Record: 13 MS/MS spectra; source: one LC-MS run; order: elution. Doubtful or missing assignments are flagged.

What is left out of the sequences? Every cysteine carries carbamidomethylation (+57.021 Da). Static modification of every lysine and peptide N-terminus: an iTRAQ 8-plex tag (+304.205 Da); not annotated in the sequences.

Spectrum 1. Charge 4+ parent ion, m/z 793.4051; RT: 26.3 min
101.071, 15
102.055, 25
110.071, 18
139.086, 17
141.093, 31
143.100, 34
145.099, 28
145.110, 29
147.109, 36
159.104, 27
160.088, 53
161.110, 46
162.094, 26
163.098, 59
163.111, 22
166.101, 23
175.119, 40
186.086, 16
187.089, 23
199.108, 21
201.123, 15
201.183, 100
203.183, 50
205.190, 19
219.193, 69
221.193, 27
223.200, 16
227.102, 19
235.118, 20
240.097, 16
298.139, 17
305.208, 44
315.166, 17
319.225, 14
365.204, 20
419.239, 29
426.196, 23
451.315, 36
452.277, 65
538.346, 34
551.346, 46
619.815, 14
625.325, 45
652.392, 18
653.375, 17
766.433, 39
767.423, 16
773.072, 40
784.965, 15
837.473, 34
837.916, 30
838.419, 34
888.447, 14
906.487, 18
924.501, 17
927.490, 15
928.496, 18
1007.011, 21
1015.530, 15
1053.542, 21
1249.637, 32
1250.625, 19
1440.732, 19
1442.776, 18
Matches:
#1 FVTNASEQGGVTPEAQPHSFQDSK with an M+1 precursor, 0.99
Peak annotations: y1+ (451.315); y2+ (538.346); y3+ (653.375); y5+ (928.496); y6+ (1015.530); y8+ (1249.637); y8++ (625.325); y12++ (837.916); y13++ (888.447); b1+ (452.277); b2+ (551.346); b3+ (652.392); b4+ (766.433); b5+ (837.473); b6+ (924.501); b7+ (1053.542); b6-H2O+ (906.487); PEA internal (298.139); VTN internal (315.166); PEAQ internal (426.196); immonium Q (101.071); immonium E (102.055); immonium H (110.071); tag ion (305.208); y12++ M+1 (838.419)

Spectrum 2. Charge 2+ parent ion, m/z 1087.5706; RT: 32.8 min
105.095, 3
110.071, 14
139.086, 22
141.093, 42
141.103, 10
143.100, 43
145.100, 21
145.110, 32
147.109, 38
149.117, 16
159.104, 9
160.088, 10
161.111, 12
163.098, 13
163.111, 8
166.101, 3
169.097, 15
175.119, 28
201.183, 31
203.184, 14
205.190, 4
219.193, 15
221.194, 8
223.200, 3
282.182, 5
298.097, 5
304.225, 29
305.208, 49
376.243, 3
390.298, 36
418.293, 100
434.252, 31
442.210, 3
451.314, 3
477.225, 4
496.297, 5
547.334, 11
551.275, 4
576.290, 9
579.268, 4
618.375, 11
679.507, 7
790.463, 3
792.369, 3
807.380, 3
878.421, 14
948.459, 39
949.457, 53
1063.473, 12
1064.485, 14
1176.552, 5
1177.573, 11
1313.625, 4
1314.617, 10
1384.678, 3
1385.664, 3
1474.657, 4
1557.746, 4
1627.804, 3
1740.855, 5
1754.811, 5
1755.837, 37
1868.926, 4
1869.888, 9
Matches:
#1 IPALCHLDGVSEVAACR with an M+2 precursor, 0.99
Peak annotations: y1+ (175.119); y4+ (477.225); y5+ (576.290); y7+ (792.369); y9+ (948.459); y10+ (1063.473); y11+ (1176.552); y12+ (1313.625); y16+ (1754.811); b1+ (418.293); a1+ (390.298); PAL internal (282.182); PALC internal (442.210); PALCH internal (579.268); immonium H (110.071); y9+ M+1 (949.457); y10+ M+1 (1064.485)

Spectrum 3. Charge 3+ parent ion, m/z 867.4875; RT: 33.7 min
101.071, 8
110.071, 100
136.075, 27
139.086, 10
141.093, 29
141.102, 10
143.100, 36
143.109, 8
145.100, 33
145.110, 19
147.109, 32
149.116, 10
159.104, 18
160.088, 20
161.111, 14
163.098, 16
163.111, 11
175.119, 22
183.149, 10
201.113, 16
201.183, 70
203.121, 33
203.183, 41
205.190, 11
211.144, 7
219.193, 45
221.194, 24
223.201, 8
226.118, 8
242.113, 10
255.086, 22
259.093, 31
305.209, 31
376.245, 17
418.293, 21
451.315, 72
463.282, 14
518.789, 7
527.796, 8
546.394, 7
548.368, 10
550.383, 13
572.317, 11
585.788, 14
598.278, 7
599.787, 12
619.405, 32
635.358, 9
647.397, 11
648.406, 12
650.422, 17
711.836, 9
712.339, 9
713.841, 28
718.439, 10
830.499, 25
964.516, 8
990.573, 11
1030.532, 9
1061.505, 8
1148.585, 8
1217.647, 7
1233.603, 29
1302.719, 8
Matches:
#1 ASLAAGADSLMIEVHPNPAK, 0.55
Peak annotations: y1+ (451.315); y3+ (619.405); y5+ (830.499); b1+ (376.245); b2+ (463.282); b4+ (647.397); b5+ (718.439); b9-H2O+ (1030.532); a3+ (548.368); immonium H (110.071); tag ion (305.209)

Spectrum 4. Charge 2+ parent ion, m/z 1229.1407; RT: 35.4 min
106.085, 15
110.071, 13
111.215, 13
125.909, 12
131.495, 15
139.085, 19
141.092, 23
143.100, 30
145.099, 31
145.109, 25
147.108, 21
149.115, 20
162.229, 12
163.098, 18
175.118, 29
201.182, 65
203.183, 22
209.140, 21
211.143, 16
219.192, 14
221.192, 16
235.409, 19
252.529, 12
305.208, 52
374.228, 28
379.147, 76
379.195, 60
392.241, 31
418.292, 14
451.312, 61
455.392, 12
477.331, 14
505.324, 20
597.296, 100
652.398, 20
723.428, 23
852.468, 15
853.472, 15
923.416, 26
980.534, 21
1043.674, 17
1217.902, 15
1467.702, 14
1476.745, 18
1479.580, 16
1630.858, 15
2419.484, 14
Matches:
#1 SLFAEQPQLITPGGN[Deamidated]AYTSR with an M+2 precursor, 0.80
Peak annotations: y1+ (175.118); y5+ (597.296); y9+ (923.416); b1+ (392.241); b2+ (505.324); b3+ (652.398); b4+ (723.428); b5+ (852.468); b6+ (980.534); a2+ (477.331); tag ion (305.208); b5+ M+1 (853.472)

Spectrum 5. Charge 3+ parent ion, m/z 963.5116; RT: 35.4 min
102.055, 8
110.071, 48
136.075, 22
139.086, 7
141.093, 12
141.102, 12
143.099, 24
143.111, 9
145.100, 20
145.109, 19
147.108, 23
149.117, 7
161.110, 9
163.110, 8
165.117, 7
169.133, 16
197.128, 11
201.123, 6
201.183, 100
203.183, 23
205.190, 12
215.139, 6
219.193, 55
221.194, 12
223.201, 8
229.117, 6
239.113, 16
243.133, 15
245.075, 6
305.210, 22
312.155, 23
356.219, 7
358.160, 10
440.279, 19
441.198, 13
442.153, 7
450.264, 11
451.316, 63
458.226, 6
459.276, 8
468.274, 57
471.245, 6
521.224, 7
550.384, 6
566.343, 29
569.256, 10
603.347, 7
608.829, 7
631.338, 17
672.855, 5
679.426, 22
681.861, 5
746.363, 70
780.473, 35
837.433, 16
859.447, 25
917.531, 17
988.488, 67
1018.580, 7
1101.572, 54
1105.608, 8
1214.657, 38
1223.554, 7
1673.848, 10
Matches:
#1 YYDIELLPVDEQSTHTIDK with an M+1 precursor, 0.99
Peak annotations: y1+ (451.316); y2+ (566.343); y3+ (679.426); y4+ (780.473); y5+ (917.531); y6+ (1018.580); y7+ (1105.608); y9++ (681.861); y12+ (1673.848); y12++ (837.433); b1+ (468.274); b2+ (631.338); b3+ (746.363); b4+ (859.447); b5+ (988.488); b6+ (1101.572); b7+ (1214.657); y5-H2O++ (450.264); y8-NH3++ (608.829); y9-H2O++ (672.855); a1+ (440.279); a2+ (603.347); PV-CO internal (169.133); PV internal (197.128); DI-CO internal (201.123); TI internal (215.139); DI internal (229.117); TH internal (239.113); IE internal (243.133); DE internal (245.075); PVD internal (312.155); IEL internal (356.219); DIE internal (358.160); PVDE internal (441.198); DIEL internal (471.245); YDIE internal (521.224); PVDEQ internal (569.256); immonium E (102.055); immonium H (110.071); immonium Y (136.075); tag ion (305.210)

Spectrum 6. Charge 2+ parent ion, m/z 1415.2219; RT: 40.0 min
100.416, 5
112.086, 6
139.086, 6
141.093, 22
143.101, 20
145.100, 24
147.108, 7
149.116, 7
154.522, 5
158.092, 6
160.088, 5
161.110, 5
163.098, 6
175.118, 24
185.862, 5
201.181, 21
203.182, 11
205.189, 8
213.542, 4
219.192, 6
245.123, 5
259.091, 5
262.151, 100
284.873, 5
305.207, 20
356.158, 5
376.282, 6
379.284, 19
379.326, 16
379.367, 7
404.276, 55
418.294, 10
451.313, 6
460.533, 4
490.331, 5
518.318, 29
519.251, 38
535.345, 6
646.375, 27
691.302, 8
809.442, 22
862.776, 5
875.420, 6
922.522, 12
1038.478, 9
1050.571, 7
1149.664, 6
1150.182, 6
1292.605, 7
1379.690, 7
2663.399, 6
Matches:
#1 VNQYLQTVENPSIYAIGDAADSR with an M+1 precursor, 0.98
Peak annotations: y1+ (175.118); y2+ (262.151); y5+ (519.251); y7+ (691.302); y9+ (875.420); y10+ (1038.478); b1+ (404.276); b2+ (518.318); b3+ (646.375); b4+ (809.442); b5+ (922.522); b6+ (1050.571); y1-NH3+ (158.092); y2-NH3+ (245.123); a1+ (376.282); a2+ (490.331); immonium R-NH3 (112.086)

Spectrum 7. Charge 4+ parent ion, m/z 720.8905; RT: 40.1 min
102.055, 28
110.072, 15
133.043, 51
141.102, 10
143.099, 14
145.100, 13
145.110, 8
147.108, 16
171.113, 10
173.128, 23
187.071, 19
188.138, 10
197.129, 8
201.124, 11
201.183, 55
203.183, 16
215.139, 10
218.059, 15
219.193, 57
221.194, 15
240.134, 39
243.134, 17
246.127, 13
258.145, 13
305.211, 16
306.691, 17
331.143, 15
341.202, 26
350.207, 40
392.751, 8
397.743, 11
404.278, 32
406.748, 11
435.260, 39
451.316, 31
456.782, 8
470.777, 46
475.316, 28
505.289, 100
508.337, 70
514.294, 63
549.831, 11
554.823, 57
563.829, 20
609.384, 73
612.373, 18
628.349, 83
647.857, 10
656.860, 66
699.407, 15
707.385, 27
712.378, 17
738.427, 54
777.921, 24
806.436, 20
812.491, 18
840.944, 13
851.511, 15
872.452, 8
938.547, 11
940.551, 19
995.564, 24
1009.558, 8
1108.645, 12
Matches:
#1 VAHSIGASVEGELGCLGSLETGK with an M+1 precursor, 0.99
Peak annotations: y1+ (451.316); y2+ (508.337); y3+ (609.384); y4+ (738.427); y5+ (851.511); y6+ (938.547); y7+ (995.564); y8+ (1108.645); y8++ (554.823); b1+ (404.278); b2+ (475.316); b3+ (612.373); b3++ (306.691); b4+ (699.407); b4++ (350.207); b5+ (812.491); b5++ (406.748); b6++ (435.260); b7+ (940.551); b7++ (470.777); b8++ (514.294); b9++ (563.829); b10++ (628.349); b11++ (656.860); b13++ (777.921); b14++ (806.436); b4-H2O++ (341.202); b5-H2O++ (397.743); b8-H2O++ (505.289); b11-H2O++ (647.857); b12-H2O++ (712.378); IG internal (171.113); SI-CO internal (173.128); EG internal (187.071); SI internal (201.124); EL-CO internal (215.139); GC internal (218.059); SIG-H2O internal (240.134); EL internal (243.134); SIG internal (258.145); LGC internal (331.143); immonium E (102.055); immonium H (110.072); immonium C(cam) (133.043); tag ion (305.211)

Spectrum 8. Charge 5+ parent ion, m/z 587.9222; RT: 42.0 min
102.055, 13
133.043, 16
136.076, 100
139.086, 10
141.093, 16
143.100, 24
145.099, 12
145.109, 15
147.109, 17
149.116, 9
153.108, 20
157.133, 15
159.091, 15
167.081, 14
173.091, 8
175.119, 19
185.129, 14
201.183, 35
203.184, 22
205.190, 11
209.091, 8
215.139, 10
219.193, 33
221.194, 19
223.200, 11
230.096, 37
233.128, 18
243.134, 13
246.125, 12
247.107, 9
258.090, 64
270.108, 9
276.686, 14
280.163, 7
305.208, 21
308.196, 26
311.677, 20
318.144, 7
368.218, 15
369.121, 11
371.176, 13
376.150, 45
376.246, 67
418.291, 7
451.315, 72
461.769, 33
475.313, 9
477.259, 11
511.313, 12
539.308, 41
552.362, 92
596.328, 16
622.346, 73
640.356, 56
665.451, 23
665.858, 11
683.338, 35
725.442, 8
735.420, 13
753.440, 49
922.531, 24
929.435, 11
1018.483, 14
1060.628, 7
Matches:
#1 AYTLPPLPYDYTALEPCITK with an M+1 precursor, 0.90
Peak annotations: y1+ (451.315); y2+ (552.362); y2++ (276.686); y3+ (665.451); y5+ (922.531); y5++ (461.769); b1+ (376.246); b2+ (539.308); b3+ (640.356); b4+ (753.440); b7+ (1060.628); b3-H2O+ (622.346); b4-H2O+ (735.420); a2+ (511.313); a4+ (725.442); AL-CO internal (157.133); TA internal (173.091); AL internal (185.129); TL internal (215.139); PC-CO internal (230.096); LE internal (243.134); PC internal (258.090); LPP internal (308.196); PYD internal (376.150); PPLPYD internal (683.338); immonium E (102.055); immonium C(cam) (133.043); immonium Y (136.076); tag ion (305.208)

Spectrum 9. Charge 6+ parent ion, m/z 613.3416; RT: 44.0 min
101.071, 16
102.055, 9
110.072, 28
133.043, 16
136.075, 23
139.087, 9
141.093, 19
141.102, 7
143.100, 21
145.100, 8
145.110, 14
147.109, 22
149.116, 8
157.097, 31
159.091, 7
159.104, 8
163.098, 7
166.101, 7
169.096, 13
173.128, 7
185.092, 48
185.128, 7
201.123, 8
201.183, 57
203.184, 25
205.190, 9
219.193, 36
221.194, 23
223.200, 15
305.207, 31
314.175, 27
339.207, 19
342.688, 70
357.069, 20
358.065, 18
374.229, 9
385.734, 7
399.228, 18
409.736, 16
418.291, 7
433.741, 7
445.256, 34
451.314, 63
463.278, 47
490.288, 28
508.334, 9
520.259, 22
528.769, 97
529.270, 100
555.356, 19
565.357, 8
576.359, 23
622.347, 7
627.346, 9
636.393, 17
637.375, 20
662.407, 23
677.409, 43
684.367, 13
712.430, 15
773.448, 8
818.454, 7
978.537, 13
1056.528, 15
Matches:
#1 SALQNAASIAGM[Oxidation]VLTTECIVVDKPEK with an M+1 precursor, 0.90
Peak annotations: y1+ (451.314); y3+ (677.409); y3++ (339.207); y4++ (555.356); y6++ (662.407); b2+ (463.278); b3+ (576.359); b5+ (818.454); immonium Q (101.071); immonium E (102.055); immonium C(cam) (133.043); tag ion (305.207)

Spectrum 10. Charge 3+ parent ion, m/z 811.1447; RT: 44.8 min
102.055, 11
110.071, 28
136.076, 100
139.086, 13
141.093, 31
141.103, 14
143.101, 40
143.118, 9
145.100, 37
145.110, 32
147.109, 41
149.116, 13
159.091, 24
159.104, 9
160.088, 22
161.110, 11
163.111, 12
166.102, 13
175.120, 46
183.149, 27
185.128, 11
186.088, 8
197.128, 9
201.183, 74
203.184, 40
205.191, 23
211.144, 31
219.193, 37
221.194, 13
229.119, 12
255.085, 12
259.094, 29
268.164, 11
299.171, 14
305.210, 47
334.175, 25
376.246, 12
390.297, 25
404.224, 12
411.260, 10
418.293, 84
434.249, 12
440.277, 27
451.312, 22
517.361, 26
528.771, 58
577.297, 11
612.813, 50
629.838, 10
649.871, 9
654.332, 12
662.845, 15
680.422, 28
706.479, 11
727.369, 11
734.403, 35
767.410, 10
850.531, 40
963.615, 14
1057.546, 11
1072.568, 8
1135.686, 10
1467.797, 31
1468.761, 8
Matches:
#1 IVYLGLPLFSSDDVKR with an M+1 precursor, 0.99
Peak annotations: y1+ (175.120); y3+ (706.479); y4++ (411.260); y10+ (1467.797); y10++ (734.403); b1+ (418.293); b2+ (517.361); b3+ (680.422); b5+ (850.531); b6+ (963.615); a1+ (390.297); GLP internal (268.164); YLG internal (334.175); immonium Y (136.076); tag ion (305.210)

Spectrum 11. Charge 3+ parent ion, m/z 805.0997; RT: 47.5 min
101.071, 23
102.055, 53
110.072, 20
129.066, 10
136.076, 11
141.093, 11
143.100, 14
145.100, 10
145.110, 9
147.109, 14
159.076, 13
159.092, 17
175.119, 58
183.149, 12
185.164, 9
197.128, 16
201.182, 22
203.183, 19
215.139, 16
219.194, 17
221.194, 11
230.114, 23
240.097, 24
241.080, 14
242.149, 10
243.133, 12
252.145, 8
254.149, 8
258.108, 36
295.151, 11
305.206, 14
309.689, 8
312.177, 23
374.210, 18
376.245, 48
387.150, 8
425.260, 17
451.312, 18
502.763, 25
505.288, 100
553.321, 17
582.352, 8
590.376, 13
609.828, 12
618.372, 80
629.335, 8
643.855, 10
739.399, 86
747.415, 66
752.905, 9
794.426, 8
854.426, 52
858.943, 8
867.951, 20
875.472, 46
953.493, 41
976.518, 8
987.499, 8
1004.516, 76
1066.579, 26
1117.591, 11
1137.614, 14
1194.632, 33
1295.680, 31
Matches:
#1 AEIEQELTGALVDWQLHR with an M+1 precursor, 0.99
Peak annotations: y1+ (175.119); y2+ (312.177); y3+ (425.260); y4+ (553.321); y5+ (739.399); y6+ (854.426); y7+ (953.493); y8+ (1066.579); y9+ (1137.614); y10+ (1194.632); y11+ (1295.680); b1+ (376.245); b2+ (505.288); b3+ (618.372); b4+ (747.415); b5+ (875.472); b6+ (1004.516); b7+ (1117.591); y2-NH3+ (295.151); b6-NH3+ (987.499); a3+ (590.376); a6+ (976.518); GA internal (129.066); TG internal (159.076); LT-H2O internal (197.128); LT internal (215.139); TGA internal (230.114); EQ-H2O internal (240.097); QL internal (242.149); EI internal (243.133); EQ internal (258.108); EQE internal (387.150); immonium Q (101.071); immonium E (102.055); immonium H (110.072); immonium W (159.092)

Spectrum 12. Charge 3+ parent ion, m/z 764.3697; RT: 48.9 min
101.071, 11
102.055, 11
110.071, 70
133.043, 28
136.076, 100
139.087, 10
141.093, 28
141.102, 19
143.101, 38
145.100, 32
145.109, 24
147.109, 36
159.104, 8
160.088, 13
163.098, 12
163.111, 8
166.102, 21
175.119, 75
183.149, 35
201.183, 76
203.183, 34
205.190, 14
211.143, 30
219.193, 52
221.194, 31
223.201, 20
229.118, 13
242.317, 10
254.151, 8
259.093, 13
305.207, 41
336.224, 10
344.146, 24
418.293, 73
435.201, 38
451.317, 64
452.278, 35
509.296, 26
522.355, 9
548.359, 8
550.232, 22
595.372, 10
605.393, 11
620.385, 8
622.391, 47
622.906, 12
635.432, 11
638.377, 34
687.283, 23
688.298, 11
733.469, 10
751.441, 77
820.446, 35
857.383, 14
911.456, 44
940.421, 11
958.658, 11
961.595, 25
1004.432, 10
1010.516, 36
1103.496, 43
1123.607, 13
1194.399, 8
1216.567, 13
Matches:
#1 FGLECVIYM[Oxidation]GIHDMER with an M+1 precursor, 0.99
Peak annotations: y1+ (175.119); y3+ (435.201); y4+ (550.232); y5+ (687.283); y5++ (344.146); y7+ (857.383); y8+ (1004.432); b1+ (452.278); b2+ (509.296); b3+ (622.391); b4+ (751.441); b5+ (911.456); b6+ (1010.516); b7+ (1123.607); y8-CH4SO+ (940.421); y9-CH4SO+ (1103.496); y10-CH4SO+ (1216.567); immonium E (102.055); immonium H (110.071); immonium C(cam) (133.043); immonium Y (136.076)

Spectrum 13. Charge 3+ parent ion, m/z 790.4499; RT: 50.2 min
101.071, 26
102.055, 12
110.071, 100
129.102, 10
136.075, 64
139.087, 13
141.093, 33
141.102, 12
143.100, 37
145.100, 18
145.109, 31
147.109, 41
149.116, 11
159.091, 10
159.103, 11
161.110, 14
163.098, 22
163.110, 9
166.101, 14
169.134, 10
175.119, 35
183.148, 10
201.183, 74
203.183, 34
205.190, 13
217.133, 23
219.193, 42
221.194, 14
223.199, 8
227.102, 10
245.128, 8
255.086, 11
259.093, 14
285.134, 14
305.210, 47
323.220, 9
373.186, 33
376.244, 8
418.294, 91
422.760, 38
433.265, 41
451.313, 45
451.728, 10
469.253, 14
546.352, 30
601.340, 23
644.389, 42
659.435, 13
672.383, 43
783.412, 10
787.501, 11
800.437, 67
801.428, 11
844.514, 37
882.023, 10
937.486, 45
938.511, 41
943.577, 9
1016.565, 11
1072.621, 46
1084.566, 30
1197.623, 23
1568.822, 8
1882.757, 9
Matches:
#1 QLLQGVEVLFHQAAQAGVR with an M+1 precursor, 0.99
Peak annotations: y1+ (175.119); y6+ (601.340); y7+ (672.383); y8+ (800.437); y9+ (937.486); y9++ (469.253); y10+ (1084.566); b1+ (433.265); b2+ (546.352); b3+ (659.435); b4+ (787.501); b5+ (844.514); b6+ (943.577); b7+ (1072.621); y8-NH3+ (783.412); immonium Q (101.071); immonium E (102.055); immonium H (110.071); tag ion (305.210)

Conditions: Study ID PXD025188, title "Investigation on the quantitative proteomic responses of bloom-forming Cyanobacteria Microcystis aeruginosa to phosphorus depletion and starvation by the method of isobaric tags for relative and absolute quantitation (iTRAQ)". Sample from Microcystis aeruginosa. Sample conditions: strain: FACHB-905; material: cells; medium: BG-11 with varied phosphorus; time: 7 days; mixed conditions: phosphorus 5.4 mg/L (2 replicates), 0.054 mg/L (3 replicates), 0 mg/L (3 replicates); fraction: SCX fraction 10. The peptides come from proteins digested with trypsin. Peptides were fragmented with HCD and the spectra were recorded on Q Exactive HF.